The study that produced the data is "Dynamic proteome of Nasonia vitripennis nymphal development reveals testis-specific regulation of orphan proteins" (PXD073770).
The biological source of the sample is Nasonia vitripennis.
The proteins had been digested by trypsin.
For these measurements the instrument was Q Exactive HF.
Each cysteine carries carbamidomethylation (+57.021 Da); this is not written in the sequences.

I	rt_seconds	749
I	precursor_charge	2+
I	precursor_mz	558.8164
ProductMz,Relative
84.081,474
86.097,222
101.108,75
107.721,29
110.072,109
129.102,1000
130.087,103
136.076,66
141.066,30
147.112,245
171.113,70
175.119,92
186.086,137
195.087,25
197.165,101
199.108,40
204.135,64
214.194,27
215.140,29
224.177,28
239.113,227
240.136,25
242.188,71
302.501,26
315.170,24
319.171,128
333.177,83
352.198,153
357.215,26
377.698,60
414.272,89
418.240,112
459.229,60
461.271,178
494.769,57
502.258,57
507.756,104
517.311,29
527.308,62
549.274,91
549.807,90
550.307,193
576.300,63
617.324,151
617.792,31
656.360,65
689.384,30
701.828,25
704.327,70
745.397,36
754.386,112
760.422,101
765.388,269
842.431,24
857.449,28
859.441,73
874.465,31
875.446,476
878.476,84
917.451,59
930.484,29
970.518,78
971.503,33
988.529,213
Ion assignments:
* 84.081 = immonium K-NH3
* 86.097 = immonium L/I
* 101.108 = a1
* 129.102 = y1-H2O
* 130.087 = y1-NH3
* 147.112 = y1
* 214.194 = a2
* 224.177 = b2-H2O
* 242.188 = b2
* 315.170 = y3-H2O
* 333.177 = y3
* 357.215 = b3
* 461.271 = y4
* 494.769 = y9++
* 549.807 = parent-H2O++
* 550.307 = parent-NH3++
* 576.300 = y5
* 656.360 = b6
* 689.384 = y6
* 760.422 = y7
* 875.446 = y8
* 970.518 = b9
* 971.503 = y9-NH3
* 988.529 = y9
Ranked matches:
#1 KIDALDKGEK 0.99
PTMs: none; Molecular formula: C48H85N13O17; Calculated monoisotopic mass: 1115.6186 Da; Precursor mass error: -0.4 ppm; Explained intensity: 57%; Cleavages seen: 8 of 9; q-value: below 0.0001; Protein: NADP-dependent oxidoreductase domain-containing protein (A0A7M7G3Z9); Residues: 312-321; Protein's organism: Nasonia vitripennis; Neutral mass: 1115.618 Da; Residues whose order the peaks leave open: G8-E9
Looks chimeric with: ANANNNVVGSR, charge 2, m/z 558.28; its peaks: y1 175.119, b2 186.086, y3 319.171, y4 418.240, y5 517.311, y7 745.397, y8 859.441